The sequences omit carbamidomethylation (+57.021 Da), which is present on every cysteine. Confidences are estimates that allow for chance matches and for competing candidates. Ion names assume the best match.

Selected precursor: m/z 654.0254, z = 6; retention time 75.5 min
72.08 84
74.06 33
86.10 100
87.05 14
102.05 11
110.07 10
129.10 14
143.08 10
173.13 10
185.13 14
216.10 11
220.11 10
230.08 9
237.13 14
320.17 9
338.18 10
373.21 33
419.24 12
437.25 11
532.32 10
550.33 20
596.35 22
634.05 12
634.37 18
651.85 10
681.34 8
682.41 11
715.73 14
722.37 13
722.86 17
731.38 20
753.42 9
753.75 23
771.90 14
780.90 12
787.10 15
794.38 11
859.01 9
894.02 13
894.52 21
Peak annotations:
mz,ion
72.08,imm V
74.06,y1^2
86.10,imm L/I
102.05,imm E
110.07,imm H
129.10,y1-H2O
143.08,internal-AA
185.13,internal-IA
216.10,internal-TN
230.08,internal-ND
237.13,b2
320.17,b3-H2O
338.18,b3
373.21,y3
419.24,b4-H2O
437.25,b4
532.32,b5-H2O
550.33,b5
596.35,y16^3
634.05,y17^3
682.41,y6
722.37,b13-H2O^2
722.86,b13-NH3^2
731.38,b13^2
753.42,y20^3
753.75,y20^3 isotope
771.90,b14-H2O^2
780.90,b14^2
787.10,y21^3
894.02,y16^2
894.52,y16^2 isotope
Top hit: VHTVLISTQHDETVTNDEIAADLKEHVIKPVIPEK (85%)
Calculated monoisotopic mass: 3918.0738 Da
Precursor mass error: +8.9 ppm
Intensity explained: 85%
Backbone bonds with an ion: 12 of 34
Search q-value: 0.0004
Observed mass: 3918.109 Da
Order not shown by the fragments: V1-H2, I6-T13, N16-E18, A20-K29, P30-I32, P33-E34

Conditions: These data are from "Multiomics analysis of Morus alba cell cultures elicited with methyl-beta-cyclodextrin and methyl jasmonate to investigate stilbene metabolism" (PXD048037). The sample was taken from Morus alba. Digestion: trypsin. For these measurements the instrument was 6550 iFunnel Q-TOF LC/MS and fragmentation was done by CID.